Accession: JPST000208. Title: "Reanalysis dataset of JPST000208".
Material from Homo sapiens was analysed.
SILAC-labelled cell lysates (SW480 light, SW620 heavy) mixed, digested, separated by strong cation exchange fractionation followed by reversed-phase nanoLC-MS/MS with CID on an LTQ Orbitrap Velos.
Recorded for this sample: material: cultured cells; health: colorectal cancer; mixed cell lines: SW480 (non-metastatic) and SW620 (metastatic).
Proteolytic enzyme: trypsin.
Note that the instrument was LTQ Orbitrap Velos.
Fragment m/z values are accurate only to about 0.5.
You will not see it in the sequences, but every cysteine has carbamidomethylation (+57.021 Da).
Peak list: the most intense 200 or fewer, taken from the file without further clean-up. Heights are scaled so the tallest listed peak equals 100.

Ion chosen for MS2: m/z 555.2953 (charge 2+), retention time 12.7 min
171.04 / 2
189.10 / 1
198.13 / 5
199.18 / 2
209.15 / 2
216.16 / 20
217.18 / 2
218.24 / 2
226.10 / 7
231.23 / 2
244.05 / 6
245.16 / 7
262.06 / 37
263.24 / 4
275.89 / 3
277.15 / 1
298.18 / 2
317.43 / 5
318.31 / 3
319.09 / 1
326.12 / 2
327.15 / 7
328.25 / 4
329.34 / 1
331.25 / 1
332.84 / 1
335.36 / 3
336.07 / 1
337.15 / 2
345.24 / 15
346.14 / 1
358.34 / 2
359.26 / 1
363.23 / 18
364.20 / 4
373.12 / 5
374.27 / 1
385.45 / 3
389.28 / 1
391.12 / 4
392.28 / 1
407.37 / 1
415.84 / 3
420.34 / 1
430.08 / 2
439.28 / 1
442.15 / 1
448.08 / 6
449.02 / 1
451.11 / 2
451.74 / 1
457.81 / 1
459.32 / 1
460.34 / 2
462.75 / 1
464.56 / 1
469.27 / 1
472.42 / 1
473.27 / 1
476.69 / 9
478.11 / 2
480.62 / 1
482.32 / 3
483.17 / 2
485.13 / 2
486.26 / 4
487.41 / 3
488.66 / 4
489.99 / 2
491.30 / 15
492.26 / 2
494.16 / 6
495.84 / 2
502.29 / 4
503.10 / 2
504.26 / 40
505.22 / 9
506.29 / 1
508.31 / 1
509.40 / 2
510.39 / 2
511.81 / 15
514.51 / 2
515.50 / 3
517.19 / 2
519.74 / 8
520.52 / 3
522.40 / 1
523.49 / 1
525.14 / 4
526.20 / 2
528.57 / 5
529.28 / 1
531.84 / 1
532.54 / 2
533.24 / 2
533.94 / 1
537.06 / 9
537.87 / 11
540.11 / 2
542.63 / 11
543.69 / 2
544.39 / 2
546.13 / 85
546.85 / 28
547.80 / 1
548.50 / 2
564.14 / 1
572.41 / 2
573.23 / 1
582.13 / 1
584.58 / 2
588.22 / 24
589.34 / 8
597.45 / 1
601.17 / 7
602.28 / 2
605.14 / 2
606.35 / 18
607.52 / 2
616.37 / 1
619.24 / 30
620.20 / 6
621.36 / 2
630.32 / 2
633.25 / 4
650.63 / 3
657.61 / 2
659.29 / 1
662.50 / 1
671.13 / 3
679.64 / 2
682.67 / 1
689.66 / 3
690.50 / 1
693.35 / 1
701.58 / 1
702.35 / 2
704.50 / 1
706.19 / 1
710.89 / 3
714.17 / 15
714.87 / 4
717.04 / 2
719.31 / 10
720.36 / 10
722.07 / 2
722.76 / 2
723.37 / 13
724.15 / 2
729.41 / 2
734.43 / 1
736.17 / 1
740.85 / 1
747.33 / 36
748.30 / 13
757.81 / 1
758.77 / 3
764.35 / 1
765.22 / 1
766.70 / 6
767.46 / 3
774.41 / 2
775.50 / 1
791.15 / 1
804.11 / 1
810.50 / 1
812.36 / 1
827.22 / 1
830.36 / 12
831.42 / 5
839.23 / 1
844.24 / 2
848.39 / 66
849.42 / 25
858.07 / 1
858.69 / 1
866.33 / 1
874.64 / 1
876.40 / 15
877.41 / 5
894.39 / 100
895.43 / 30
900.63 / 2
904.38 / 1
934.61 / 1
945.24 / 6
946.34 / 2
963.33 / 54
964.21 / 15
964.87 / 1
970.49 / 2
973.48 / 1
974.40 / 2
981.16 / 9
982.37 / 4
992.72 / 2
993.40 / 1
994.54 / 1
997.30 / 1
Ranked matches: {"SKFKDLEDK": "secure"}
Precursor error: -0.4 ppm
Explained intensity: 62%
Bond coverage: 8 of 8
Organism: Homo sapiens
Measured neutral mass: 1108.576 Da
Order taken from the database: none
Matched peaks:
198.13  b2-H2O
216.16  b2
262.06  y2
345.24  b3-H2O
363.23  b3
364.20  b3 M+1
373.12  y3-H2O
374.27  y3-H2O M+1
391.12  y3
392.28  y3 M+1
486.26  y4-H2O
491.30  b4
492.26  b4 M+1
504.26  y4
505.22  y4 M+1
511.81  y8(2+)
546.13  prec-H2O(2+)
588.22  b5-H2O
589.34  b5-H2O M+1
606.35  b5
607.52  b5 M+1
619.24  y5
620.20  y5 M+1
719.31  b6
729.41  y6-H2O
747.33  y6
748.30  y6 M+1
830.36  b7-H2O
848.39  b7
849.42  b7 M+1
876.40  y7-H2O
894.39  y7
895.43  y7 M+1
963.33  b8
964.21  b8 M+1